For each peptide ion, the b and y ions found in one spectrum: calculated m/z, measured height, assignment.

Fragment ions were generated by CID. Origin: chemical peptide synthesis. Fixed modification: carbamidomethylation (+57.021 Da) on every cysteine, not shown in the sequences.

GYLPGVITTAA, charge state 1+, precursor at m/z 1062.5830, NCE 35
973.535 : 1.000 b10
902.498 : 0.360 b9
842.498 : 0.120 y9
801.451 : 0.110 b8
729.414 : 0.530 y8
700.403 : 0.170 b7
587.319 : 0.080 b6

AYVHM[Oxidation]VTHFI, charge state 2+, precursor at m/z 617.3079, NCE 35
999.508 : 0.167 y8
955.445 : 0.156 b8
900.440 : 0.244 y7
818.387 : 0.211 b7
763.381 : 0.200 y6
717.339 : 0.100 b6
581.789 : 0.133 y9²⁺
551.761 : 1.000 b9²⁺
517.277 : 0.089 y4
500.258 : 0.444 y8²⁺
478.226 : 0.500 b8²⁺
471.235 : 0.133 b4
450.723 : 0.533 y7²⁺
416.229 : 0.189 y3
382.194 : 0.022 y6²⁺
334.176 : 0.056 b3
279.170 : 0.189 y2
235.108 : 0.144 b2

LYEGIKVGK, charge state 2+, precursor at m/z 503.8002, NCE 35
893.509 : 0.080 y8
860.488 : 0.040 b8
803.466 : 0.050 b7
730.446 : 1.000 y7
704.398 : 0.020 b6
601.403 : 0.480 y6
576.303 : 0.040 b5
544.382 : 0.060 y5
463.219 : 0.040 b4
447.258 : 0.380 y8²⁺
431.298 : 0.130 y4
430.747 : 0.020 b8²⁺
406.197 : 0.070 b3
365.727 : 0.100 y7²⁺
303.203 : 0.070 y3
277.155 : 0.320 b2
204.134 : 0.040 y2
147.113 : 0.010 y1

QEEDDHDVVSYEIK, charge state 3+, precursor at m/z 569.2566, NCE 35
952.499 : 0.219 y8
837.472 : 0.125 y7
789.352 : 0.031 y13²⁺
738.403 : 0.625 y6
724.831 : 0.219 y12²⁺
723.786 : 0.125 b12²⁺
660.309 : 0.281 y11²⁺
639.335 : 1.000 y5
602.796 : 0.500 y10²⁺
552.303 : 0.219 y4
545.282 : 0.094 y9²⁺
534.217 : 0.031 b9²⁺
502.178 : 0.062 b4
484.683 : 0.250 b8²⁺
389.239 : 0.031 y3
369.705 : 0.250 y6²⁺
320.171 : 0.094 y5²⁺
260.197 : 0.281 y2

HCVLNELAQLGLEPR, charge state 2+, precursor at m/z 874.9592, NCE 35
1611.852 : 0.110 y14
1574.800 : 0.010 b14
1477.747 : 0.510 b13
1451.822 : 0.720 y13
1352.753 : 0.610 y12
1348.704 : 0.300 b12
1239.669 : 0.600 y11
1235.620 : 0.120 b11
1178.599 : 0.530 b10
1125.626 : 0.340 y10
1065.515 : 0.320 b9
996.584 : 0.580 y9
937.456 : 0.290 b8
883.500 : 0.620 y8
866.419 : 1.000 b7
812.462 : 0.460 y7
806.430 : 0.070 y14²⁺
753.335 : 0.320 b6
739.377 : 0.010 b13²⁺
726.414 : 0.030 y13²⁺
684.404 : 0.470 y6
624.292 : 0.160 b5
589.803 : 0.020 b10²⁺
571.320 : 0.700 y5
514.298 : 0.100 y4
510.249 : 0.170 b4
401.214 : 0.150 y3
397.165 : 0.130 b3
298.097 : 0.230 b2
272.172 : 0.340 y2

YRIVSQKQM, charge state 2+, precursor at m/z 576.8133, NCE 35
875.510 : 1.000 b7
833.455 : 0.040 y7
747.415 : 0.320 b6
720.371 : 0.020 y6
621.302 : 0.110 y5
619.356 : 0.080 b5
534.270 : 0.020 y4
532.324 : 0.330 b4
502.288 : 0.850 b8²⁺
438.259 : 0.040 b7²⁺
433.256 : 0.030 b3
406.212 : 0.080 y3
320.172 : 0.060 b2
278.117 : 0.110 y2

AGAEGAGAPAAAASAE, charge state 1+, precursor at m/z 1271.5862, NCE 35
1143.528 : 0.020 y14
1124.533 : 0.340 b15
1053.496 : 0.180 b14
966.464 : 0.400 b13
943.448 : 0.170 y12
895.427 : 0.320 b12
886.427 : 0.070 y11
824.390 : 0.300 b11
815.389 : 0.180 y10
758.368 : 0.130 y9
753.353 : 0.090 b10
687.331 : 1.000 y8
682.315 : 0.100 b9
585.263 : 0.020 b8
514.226 : 0.030 b7

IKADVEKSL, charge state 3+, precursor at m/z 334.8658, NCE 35
575.340 : 0.060 y5
527.319 : 0.050 b5
476.271 : 0.510 y4
445.253 : 1.000 y8²⁺
436.248 : 0.270 b8²⁺
428.250 : 0.260 b4
392.732 : 0.020 b7²⁺
381.206 : 0.120 y7²⁺
347.229 : 0.220 y3
328.684 : 0.850 b6²⁺
313.223 : 0.090 b3
288.174 : 0.090 y5²⁺
264.163 : 0.210 b5²⁺
242.186 : 0.130 b2
238.639 : 0.020 y4²⁺
219.134 : 0.030 y2
214.629 : 0.190 b4²⁺
132.102 : 0.040 y1